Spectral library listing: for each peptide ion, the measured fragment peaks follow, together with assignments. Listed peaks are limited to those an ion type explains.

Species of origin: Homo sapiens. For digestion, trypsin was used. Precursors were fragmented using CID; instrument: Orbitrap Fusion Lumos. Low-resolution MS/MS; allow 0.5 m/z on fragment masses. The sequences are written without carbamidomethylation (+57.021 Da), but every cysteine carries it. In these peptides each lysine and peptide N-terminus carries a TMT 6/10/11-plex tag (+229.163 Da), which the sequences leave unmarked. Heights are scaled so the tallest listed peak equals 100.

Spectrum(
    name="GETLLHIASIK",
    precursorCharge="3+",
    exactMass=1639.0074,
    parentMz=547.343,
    mz=[376.35,416.28,440.86,449.40,489.43,497.43,532.95,541.44,567.48,576.44,577.46,624.01,629.45,647.46,648.44,743.50,744.51,760.55,761.60,880.56],
    intensity=[18,1,100,10,11,58,42,7,17,45,2,14,3,68,7,36,4,21,2,4],
    annotation=["y1","b2","b6^2+","y6^2+","y2","b7^2+","b8^2+","p-H2O^3+","b9-H2O^2+","y3","y3 isotope","b10-H2O^2+","y4-H2O","y4","y4 isotope","b5","b5 isotope","y5","y5 isotope","b6"]
)
Match confidence: high, 99%